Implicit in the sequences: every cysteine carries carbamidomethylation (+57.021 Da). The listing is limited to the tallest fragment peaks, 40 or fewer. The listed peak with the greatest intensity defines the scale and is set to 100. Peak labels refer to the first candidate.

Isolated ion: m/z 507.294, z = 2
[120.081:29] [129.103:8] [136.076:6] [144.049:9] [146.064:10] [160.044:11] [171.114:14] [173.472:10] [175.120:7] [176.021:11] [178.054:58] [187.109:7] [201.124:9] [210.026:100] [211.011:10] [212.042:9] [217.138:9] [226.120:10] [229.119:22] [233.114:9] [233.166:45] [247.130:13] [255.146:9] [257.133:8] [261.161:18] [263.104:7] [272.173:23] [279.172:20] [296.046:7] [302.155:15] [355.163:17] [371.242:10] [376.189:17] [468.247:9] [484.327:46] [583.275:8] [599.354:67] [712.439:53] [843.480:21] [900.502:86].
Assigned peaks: y1 (175.120), y2 (272.173), y3 (371.242), y4 (484.327), y5 (599.354), y6 (712.439), y7 (843.480), y8 (900.502), b2 (171.114), b3 (302.155), y2-NH3 (255.146), int. LD-CO (201.124), int. LD (229.119)
Top candidate: IGMLDLVPR - 99%
Modified residues: none; Chemical formula: C45H80N12O12S; Calculated mass: 1012.5739 Da; Intensity explained: 44%; Backbone bonds with an ion: 8 of 8; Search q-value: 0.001; Order not shown by the fragments: none

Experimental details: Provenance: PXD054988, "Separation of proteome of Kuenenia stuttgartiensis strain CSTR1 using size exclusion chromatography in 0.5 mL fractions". The biological material was derived from Candidatus Kuenenia stuttgartensis. Proteins were proteolysed with trypsin. Instrument used: Orbitrap Fusion. Fragmentation used: HCD.